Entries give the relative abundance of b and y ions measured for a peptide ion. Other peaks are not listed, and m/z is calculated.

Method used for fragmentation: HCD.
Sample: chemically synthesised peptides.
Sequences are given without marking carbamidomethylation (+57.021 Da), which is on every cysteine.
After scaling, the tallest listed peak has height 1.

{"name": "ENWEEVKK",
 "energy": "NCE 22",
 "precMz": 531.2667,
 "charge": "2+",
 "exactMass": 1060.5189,
 "mz_array": [932.484, 915.421, 818.441, 787.326, 688.257, 632.361, 559.215, 503.319, 466.745, 430.172, 409.724, 374.276, 275.208, 244.093, 147.113],
 "intensity_array": [0.043, 0.109, 1.000, 0.175, 0.138, 0.631, 0.098, 0.460, 0.948, 0.155, 0.364, 0.320, 0.413, 0.864, 0.707],
 "ion": ["y7+", "b7+", "y6+", "b6+", "b5+", "y5+", "b4+", "y4+", "y7++", "b3+", "y6++", "y3+", "y2+", "b2+", "y1+"]}

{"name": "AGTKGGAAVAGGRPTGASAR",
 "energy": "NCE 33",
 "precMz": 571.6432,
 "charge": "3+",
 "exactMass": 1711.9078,
 "mz_array": [821.443, 792.932, 784.431, 769.905, 742.408, 734.387, 713.394, 690.871, 678.361, 659.347, 655.352, 649.850, 621.339, 614.326, 585.821, 562.294, 550.302, 543.289, 527.791, 500.768, 472.251, 465.249, 461.247, 436.738, 415.230, 392.719, 358.208, 357.201, 330.177, 230.114, 175.119, 129.066],
 "intensity_array": [0.006, 0.011, 0.005, 0.005, 0.102, 0.011, 0.012, 0.003, 1.000, 0.049, 0.004, 0.184, 0.052, 0.016, 0.089, 0.004, 0.050, 0.015, 0.025, 0.039, 0.009, 0.014, 0.004, 0.002, 0.024, 0.002, 0.011, 0.002, 0.012, 0.016, 0.028, 0.016],
 "ion": ["y19++", "y18++", "b10+", "b19++", "y17++", "b18++", "b9+", "b17++", "y16++", "y7+", "b16++", "y15++", "y14++", "b8+", "y13++", "y6+", "y12++", "b7+", "b13++", "y11++", "b6+", "y10++", "y5+", "y9++", "b5+", "b10++", "b4+", "b9++", "y7++", "b3+", "y1+", "b2+"]}

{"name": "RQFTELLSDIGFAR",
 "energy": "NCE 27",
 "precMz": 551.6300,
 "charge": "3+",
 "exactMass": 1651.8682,
 "mz_array": [1090.553, 991.557, 975.526, 888.494, 878.473, 775.410, 765.389, 678.357, 662.326, 630.833, 563.330, 545.780, 533.283, 488.267, 450.246, 444.751, 439.740, 432.235, 393.224, 388.208, 383.198, 331.666, 285.167, 282.169, 267.145, 246.156, 175.119],
 "intensity_array": [0.266, 0.016, 0.034, 0.229, 0.162, 1.000, 0.862, 0.329, 0.643, 0.008, 0.364, 0.022, 0.034, 0.076, 0.854, 0.148, 0.027, 0.025, 0.117, 0.114, 0.037, 0.023, 0.008, 0.044, 0.006, 0.037, 0.035],
 "ion": ["b9+", "y9+", "b8+", "b7+", "y8+", "b6+", "y7+", "y6+", "b5+", "b11++", "y5+", "b9++", "b4+", "b8++", "y4+", "b7++", "y8++", "b3+", "y3+", "b6++", "y7++", "b5++", "b2+", "y5++", "b4++", "y2+", "y1+"]}

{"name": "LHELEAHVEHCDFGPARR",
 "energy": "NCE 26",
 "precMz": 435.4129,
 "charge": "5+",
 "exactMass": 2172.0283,
 "mz_array": [693.357, 672.317, 622.783, 622.320, 598.622, 598.296, 560.927, 558.262, 529.767, 517.913, 494.234, 493.277, 490.886, 489.732, 448.547, 415.711, 409.717, 399.200, 380.193, 372.510, 352.204, 326.824, 278.669, 251.150, 250.159, 175.119],
 "intensity_array": [0.102, 0.182, 0.209, 0.181, 0.088, 0.038, 0.135, 0.292, 0.146, 0.221, 0.412, 0.130, 0.073, 0.713, 0.379, 0.112, 0.344, 0.101, 0.222, 0.078, 1.000, 0.150, 0.142, 0.616, 0.049, 0.241],
 "ion": ["b6+", "y11++", "y10++", "b5+", "y15+++", "b10++", "y14+++", "y9++", "b9++", "y13+++", "y12+++", "b4+", "b12+++", "y8++", "y11+++", "b7++", "y7++", "b10+++", "b3+", "y9+++", "y6++", "y8+++", "y5++", "b2+", "y4++", "y1+"]}